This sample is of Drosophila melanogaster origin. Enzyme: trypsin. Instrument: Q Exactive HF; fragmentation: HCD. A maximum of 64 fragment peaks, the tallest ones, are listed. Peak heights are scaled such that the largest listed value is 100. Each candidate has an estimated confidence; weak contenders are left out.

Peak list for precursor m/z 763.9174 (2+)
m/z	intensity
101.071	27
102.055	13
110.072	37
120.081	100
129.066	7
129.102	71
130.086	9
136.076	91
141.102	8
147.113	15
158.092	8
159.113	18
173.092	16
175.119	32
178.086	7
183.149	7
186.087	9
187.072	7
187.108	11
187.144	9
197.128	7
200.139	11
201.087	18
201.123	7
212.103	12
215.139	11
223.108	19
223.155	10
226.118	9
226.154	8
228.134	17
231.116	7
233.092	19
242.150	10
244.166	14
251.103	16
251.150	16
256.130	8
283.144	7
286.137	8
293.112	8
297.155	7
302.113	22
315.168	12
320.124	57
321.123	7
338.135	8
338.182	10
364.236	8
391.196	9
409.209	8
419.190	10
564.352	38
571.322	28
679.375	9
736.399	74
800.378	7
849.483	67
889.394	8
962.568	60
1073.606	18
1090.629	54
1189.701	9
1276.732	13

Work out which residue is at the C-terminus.
The residue is arginine (R).

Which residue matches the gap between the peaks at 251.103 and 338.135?
Gap 87.032: serine (S), residue mass 87.032.

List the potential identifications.
1. YSSVQLLGDLLYR (99%)

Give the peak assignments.
immonium Q (101.071) | immonium Y (136.076) | y1-NH3 (158.092) | SV-CO internal (159.113) | y1 (175.119) | SV internal (187.108) | VQ-CO internal (200.139) | a2 (223.108) | VQ internal (228.134) | b2-H2O (233.092) | QL internal (242.150) | b2 (251.103) | SVQ-H2O internal (297.155) | SVQ internal (315.168) | b3-H2O (320.124) | b3 (338.135) | y2 (338.182) | b4-H2O (419.190) | y4 (564.352) | y5 (679.375) | y6 (736.399) | y7 (849.483) | y8 (962.568) | y9-NH3 (1073.606) | y9 (1090.629) | y10 (1189.701) | y11 (1276.732)